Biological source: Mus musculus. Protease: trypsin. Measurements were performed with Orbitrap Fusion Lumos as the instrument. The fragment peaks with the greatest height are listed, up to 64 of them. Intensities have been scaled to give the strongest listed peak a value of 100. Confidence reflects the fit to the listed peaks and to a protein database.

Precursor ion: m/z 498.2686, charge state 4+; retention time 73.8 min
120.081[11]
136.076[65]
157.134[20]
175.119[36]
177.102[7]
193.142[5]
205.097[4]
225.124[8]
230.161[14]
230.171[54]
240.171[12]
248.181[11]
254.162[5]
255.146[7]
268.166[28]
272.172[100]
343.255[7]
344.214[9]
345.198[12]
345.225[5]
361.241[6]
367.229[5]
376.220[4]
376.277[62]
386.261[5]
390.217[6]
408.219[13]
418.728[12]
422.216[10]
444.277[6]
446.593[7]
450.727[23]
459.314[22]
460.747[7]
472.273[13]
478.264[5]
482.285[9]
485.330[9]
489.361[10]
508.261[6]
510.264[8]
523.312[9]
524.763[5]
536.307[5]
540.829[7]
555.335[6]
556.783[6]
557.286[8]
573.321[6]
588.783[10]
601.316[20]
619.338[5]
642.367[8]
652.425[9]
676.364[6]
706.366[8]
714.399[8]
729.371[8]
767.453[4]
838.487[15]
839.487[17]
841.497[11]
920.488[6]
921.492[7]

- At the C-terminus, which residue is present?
  Arginine (R)

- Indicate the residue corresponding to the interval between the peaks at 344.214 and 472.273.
  A residue mass of 128.059, that of glutamine (Q), matches the observed gap of 128.059.

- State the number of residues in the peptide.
  15 residues.

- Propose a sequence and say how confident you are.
  (+229.16)-NQELIQDPFGHHVAR [99%]

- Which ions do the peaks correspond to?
  230.171,cleaved tag
175.119,y1
601.316,b3
472.273,b2
120.081,imm. F
344.214,b1
482.285,y4
714.399,b4
460.747,y8²⁺
676.364,y6
573.321,a3
444.277,a2
920.488,y8
619.338,y5
345.225,y3

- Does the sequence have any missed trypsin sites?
  No.